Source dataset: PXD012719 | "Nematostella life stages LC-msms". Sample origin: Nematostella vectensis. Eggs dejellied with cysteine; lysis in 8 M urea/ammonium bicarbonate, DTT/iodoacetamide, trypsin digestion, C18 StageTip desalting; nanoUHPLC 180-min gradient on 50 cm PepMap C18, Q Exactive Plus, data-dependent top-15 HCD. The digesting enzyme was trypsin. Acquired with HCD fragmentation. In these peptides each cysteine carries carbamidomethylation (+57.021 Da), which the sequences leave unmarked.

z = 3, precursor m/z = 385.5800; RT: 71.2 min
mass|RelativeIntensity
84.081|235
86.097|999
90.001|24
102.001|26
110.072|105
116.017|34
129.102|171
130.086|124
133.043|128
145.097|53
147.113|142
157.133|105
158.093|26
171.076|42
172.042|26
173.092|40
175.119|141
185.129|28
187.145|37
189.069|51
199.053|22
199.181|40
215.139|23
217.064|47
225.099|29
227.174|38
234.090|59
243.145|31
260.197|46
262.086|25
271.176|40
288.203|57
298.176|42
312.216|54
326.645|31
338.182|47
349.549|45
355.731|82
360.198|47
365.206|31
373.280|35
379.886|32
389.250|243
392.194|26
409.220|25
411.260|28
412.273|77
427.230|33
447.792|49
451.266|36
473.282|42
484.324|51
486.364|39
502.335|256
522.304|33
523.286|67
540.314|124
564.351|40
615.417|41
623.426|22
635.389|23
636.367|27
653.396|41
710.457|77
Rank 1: KNPSLLLTLR [99%]
Precursor mass error: -0.1 ppm | Bonds covered: 7 of 9 | Protein match: Xaa-Pro dipeptidase (NEMVEDRAFT_v1g236342, A7RHF5) | Protein positions: 139-148
Peak assignments: 84.08 imm K-17, 86.10 imm L/I, 158.09 y1-17, 175.12 y1, 187.15 LT-28 internal, 199.18 LL-28 internal, 215.14 LT internal, 227.17 LL internal, 243.15 b2, 271.18 y2-17, 288.20 y2, 298.18 PSL internal, 389.25 y3, 409.22 b4-18, 411.26 PSLL internal, 427.23 b4, 447.79 y8-18(2+), 484.32 y4-18, 502.34 y4, 522.30 b5-18, 523.29 b5-17, 540.31 b5, 615.42 y5, 635.39 b6-18, 636.37 b6-17, 653.40 b6